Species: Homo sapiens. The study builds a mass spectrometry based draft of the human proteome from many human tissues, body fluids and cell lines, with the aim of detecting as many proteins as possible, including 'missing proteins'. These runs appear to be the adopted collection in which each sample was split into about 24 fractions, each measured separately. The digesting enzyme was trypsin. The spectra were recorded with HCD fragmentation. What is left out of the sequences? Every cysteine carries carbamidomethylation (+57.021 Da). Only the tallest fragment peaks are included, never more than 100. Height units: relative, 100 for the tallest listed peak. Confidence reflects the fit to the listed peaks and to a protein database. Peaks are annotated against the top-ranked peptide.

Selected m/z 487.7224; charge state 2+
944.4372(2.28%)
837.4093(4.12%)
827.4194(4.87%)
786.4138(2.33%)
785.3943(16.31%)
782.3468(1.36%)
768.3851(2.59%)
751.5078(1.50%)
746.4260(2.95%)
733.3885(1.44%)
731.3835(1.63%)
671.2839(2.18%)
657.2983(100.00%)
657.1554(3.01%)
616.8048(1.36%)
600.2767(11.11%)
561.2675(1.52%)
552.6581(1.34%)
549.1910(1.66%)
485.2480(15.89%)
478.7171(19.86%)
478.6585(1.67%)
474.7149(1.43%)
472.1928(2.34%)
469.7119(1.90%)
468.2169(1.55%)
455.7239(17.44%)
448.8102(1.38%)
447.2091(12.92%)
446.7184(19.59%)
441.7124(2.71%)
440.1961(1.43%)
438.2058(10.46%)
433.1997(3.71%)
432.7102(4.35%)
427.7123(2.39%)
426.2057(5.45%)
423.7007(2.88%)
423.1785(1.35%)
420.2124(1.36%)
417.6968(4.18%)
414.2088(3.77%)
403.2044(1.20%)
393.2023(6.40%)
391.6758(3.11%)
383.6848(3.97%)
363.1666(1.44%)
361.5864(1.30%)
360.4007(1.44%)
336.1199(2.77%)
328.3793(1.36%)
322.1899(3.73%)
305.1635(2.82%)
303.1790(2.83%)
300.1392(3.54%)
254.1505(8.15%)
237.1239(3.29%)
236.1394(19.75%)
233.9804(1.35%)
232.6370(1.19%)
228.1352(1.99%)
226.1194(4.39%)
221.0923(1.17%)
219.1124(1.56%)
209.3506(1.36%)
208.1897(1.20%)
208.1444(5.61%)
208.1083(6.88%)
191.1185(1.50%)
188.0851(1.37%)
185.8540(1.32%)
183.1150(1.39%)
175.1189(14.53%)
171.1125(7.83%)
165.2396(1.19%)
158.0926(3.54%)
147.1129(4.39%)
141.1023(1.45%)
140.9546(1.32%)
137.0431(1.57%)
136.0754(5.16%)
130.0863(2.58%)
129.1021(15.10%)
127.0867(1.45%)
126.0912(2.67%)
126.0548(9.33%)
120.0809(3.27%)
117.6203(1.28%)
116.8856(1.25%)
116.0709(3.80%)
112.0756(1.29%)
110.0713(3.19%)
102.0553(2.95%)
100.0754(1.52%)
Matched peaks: 175.1189 y1, 322.1899 y2, 485.2480 y3, 600.2767 y4, 657.2983 y5, 785.3943 y6, 393.2023 y6 2+, 158.0926 y1-NH3, 305.1635 y2-NH3, 254.1505 b2-CH4SO, 300.1392 b2-H2O, 455.7239 precursor-CH4SO 2+, 478.7171 precursor-H2O 2+, 336.1199 int GDY, 120.0809 immonium F, 136.0754 immonium Y
Candidate: (ac)-M(ox)KGDYFR
Probability: 99%
Modified residues: acetylation on the N-terminus and oxidation on M1 | Molecular formula: C43H63N11O13S | Explained intensity: 48% | Neutral mass: 973.430 Da | Order not shown by the fragments: none